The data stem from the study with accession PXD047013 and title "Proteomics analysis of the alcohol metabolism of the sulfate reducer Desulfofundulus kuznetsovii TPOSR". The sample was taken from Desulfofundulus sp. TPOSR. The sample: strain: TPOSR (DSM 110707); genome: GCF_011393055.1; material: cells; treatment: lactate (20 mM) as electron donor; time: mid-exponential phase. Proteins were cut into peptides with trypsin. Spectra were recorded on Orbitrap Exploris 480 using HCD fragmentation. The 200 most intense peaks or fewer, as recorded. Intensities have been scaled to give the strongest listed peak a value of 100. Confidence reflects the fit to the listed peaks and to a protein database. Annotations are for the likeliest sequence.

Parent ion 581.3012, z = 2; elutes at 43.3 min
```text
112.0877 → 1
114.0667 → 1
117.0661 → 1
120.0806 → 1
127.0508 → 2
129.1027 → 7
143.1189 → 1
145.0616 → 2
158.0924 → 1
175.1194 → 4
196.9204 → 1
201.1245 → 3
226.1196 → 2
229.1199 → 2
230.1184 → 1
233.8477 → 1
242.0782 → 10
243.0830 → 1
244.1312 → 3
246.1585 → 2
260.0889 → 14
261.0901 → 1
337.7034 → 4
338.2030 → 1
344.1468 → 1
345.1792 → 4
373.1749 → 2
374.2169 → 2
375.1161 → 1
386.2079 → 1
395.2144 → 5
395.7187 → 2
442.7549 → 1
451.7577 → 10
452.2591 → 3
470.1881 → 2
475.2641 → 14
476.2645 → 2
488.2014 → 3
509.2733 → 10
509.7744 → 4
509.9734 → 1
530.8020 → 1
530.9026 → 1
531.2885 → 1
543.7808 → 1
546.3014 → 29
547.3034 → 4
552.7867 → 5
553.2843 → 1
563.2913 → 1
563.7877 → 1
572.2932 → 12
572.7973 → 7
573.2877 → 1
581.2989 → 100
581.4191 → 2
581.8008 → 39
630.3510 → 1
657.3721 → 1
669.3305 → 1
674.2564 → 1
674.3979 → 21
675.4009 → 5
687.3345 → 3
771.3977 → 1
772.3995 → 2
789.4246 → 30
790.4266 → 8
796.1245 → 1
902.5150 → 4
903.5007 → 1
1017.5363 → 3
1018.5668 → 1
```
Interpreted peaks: 175.1194 [y1 +R], 246.1585 [y2 +A], 374.2169 [y3 +Q], 475.2641 [y4 +T], 546.3014 [y5 +A], 674.3979 [y6 +K], 337.7034 [y6²⁺], 789.4246 [y7 +D], 395.2144 [y7²⁺], 902.5150 [y8 +L], 451.7577 [y8²⁺], 1017.5363 [y9 +D], 509.2733 [y9²⁺], 552.7867 [y10²⁺ +S], 145.0616 [b2 +GS], 260.0889 [b3 +D], 373.1749 [b4 +L], 488.2014 [b5 +D], 687.3345 [b7 +KA], 158.0924 [y1-NH3], 657.3721 [y6-NH3], 772.3995 [y7-NH3], 386.2079 [y7-H2O²⁺], 442.7549 [y8-H2O²⁺], 543.7808 [y10-H2O²⁺], 127.0508 [b2-H2O], 242.0782 [b3-H2O], 470.1881 [b5-H2O], 669.3305 [b7-H2O], 117.0661 [a2], 345.1792 [a4], 572.2932 [precursor-H2O²⁺], 581.2989 [precursor²⁺], 201.1245 [internal-DL-CO], 229.1199 [internal-DL], 244.1312 [internal-DK], 344.1468 [internal-DLD], 112.0877 [R-NH3 immonium], 243.0830 [b3-H2O iso1], 261.0901 [b3 iso1], 338.2030 [y6²⁺ iso1], 395.7187 [y7²⁺ iso1], 452.2591 [y8²⁺ iso1], 476.2645 [y4 iso1], 509.7744 [y9²⁺ iso1], 547.3034 [y5 iso1], 553.2843 [y10²⁺ iso1], 572.7973 [precursor-H2O²⁺ iso1], 581.8008 [precursor²⁺ iso1], 675.4009 [y6 iso1], 790.4266 [y7 iso1]
Proposed peptide: GSDLDKATQAR 99%
Formula: C46H80N16O19; Calculated mass: 1160.5786 Da; Precursor mass error: +8.0 ppm; Explained intensity: 92%; Precursor neutral mass: 1160.588 Da; Order not fixed by the main ion series: none